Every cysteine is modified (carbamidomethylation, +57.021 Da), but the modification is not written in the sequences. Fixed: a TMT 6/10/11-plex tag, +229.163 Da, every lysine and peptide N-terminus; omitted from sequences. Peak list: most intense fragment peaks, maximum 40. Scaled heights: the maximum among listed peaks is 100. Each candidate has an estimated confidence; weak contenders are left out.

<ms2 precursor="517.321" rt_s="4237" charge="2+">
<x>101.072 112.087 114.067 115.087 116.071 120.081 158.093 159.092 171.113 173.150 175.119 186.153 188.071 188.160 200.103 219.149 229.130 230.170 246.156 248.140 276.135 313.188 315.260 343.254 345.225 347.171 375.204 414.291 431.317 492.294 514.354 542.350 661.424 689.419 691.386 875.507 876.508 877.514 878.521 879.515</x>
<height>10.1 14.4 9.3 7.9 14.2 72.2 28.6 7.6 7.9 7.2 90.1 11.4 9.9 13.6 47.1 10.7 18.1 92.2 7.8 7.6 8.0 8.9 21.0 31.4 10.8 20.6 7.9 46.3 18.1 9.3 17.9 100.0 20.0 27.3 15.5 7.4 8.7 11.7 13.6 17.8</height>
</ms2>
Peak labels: {"imm Q": 101.072, "imm R-NH3": 112.087, "imm F": 120.081, "y1-NH3": 158.093, "internal VA": 171.113, "y1": 175.119, "internal AQ": 200.103, "y2-NH3": 229.130, "whole tag": 230.170, "y2": 246.156, "internal QF-CO": 248.140, "internal QF": 276.135, "a1": 315.260, "b1": 343.254, "y3": 345.225, "internal AQF": 347.171, "internal QFV": 375.204, "b2": 414.291, "y4": 492.294, "a3": 514.354, "b3": 542.350, "a4": 661.424, "b4": 689.419, "y6": 691.386}
Peptide call: LAQFVAR
Confidence in the match: 0.99
Chemical formula: C45[13C]4H81N12[15N]O11; Intensity explained: 80%; Bond coverage: 6 of 6; Source protein: Calcium homeostasis endoplasmic reticulum protein (CHERP, Q8IWX8)

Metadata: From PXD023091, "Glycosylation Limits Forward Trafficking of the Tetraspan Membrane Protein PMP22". Source species: Homo sapiens. Experimental condition: strain: HEK293; material: cell lysate; treatment: anti-myc co-immunoprecipitation (PMP22 bait); extract: anti-myc immunoprecipitate; method: TMT 6-plex, MudPIT LC-MS/MS. The proteins underwent trypsin digestion. Method used for fragmentation: HCD.